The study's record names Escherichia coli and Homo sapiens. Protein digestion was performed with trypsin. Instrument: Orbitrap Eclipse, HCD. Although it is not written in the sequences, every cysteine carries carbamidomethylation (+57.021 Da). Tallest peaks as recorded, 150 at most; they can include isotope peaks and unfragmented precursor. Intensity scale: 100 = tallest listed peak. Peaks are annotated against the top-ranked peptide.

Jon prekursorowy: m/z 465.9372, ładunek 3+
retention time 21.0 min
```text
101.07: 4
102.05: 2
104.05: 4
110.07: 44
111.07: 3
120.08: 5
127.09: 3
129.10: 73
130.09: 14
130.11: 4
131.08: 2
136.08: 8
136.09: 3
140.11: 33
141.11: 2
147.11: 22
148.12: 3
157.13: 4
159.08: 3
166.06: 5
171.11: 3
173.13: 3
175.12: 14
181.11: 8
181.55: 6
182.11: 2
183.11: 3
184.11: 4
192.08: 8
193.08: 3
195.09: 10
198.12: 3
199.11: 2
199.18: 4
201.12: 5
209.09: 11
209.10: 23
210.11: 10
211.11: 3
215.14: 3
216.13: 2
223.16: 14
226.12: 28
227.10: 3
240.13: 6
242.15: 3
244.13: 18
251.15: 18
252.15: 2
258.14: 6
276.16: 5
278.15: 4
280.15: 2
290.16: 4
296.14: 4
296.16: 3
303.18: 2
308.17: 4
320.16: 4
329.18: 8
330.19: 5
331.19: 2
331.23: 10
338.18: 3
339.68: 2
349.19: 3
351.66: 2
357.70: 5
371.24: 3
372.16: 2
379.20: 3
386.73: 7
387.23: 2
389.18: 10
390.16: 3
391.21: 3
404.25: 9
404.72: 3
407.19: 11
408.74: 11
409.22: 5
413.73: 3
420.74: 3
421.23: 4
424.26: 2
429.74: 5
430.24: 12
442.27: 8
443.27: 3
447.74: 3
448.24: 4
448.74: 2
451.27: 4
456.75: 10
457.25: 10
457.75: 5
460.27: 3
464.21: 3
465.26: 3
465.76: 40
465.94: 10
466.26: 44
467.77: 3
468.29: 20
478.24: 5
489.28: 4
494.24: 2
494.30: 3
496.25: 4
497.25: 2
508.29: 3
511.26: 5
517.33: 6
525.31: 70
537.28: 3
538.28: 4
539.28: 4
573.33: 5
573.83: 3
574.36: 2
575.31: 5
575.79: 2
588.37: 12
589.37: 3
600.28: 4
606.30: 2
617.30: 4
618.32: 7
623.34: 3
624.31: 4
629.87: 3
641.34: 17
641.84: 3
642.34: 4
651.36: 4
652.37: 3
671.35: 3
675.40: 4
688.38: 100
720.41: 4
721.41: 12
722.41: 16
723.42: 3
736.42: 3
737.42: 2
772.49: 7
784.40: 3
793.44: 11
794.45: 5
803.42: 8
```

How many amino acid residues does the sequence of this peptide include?
12 residues long.

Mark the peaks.
147.11  y1 +K
276.16  y2 +E
404.25  y3 +K
517.33  y4 +L
588.37  y5 +A
772.49  y6 +K[+56.0262]
494.30  y8^2+ +SQ
573.33  y10^2+ +SA
629.87  y11^2+ +L
251.15  b2 +HL
338.18  b3 +S
409.22  b4 +A
496.25  b5 +S
624.31  b6 +Q
404.72  b7^2+ +K[+56.0262]
129.10  y1-H2O
130.09  y1-NH3
258.14  y2-H2O
442.27  y7-NH3^2+
391.21  b4-H2O
478.24  b5-H2O
606.30  b6-H2O
223.16  a2
465.94  precursor^3+
101.07  imm Q
102.05  imm E
110.07  imm H
111.07  imm H isotope
130.11  y1-H2O isotope
148.12  y1 isotope
252.15  b2 isotope
497.25  b5 isotope
573.83  y10^2+ isotope
589.37  y5 isotope

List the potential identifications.
HLSASQK[+56.0262]ALKEK 90%